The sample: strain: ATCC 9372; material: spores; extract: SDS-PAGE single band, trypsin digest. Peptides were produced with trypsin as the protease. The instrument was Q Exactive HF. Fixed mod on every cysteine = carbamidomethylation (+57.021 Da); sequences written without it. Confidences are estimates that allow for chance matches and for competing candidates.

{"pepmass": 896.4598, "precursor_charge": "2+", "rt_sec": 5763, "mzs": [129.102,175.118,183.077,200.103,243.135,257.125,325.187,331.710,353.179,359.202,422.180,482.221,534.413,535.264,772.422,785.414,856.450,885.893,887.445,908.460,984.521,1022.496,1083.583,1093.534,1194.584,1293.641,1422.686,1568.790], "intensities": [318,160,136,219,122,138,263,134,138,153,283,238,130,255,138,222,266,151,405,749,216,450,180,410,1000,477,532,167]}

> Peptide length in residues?
The peptide is 16 residues long.

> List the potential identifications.
QAGLEVTANPYLISCR 99%

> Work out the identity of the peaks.
1194.58 (y10), 908.46 (y7), 1422.69 (y12), 1293.64 (y11), 1022.50 (y8), 1093.53 (y9), 887.45 (precursor-H2O++), 422.18 (y3), 535.26 (y4), 482.22 (b5-NH3), 200.10 (b2), 175.12 (y1), 257.13 (b3), 353.18 (b4-NH3), 183.08 (b2-NH3)

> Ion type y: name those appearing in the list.
y1, y3, y4, y7, y8, y9, y10, y11 and y12.

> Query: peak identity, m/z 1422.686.
For m/z 1422.686, the assignment is y12: the last 12 residues (EVTANPYLISCR), charge 1+.

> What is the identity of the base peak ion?
m/z 1194.584 corresponds to y10, i.e. the last 10 residues (TANPYLISCR), charge 1+.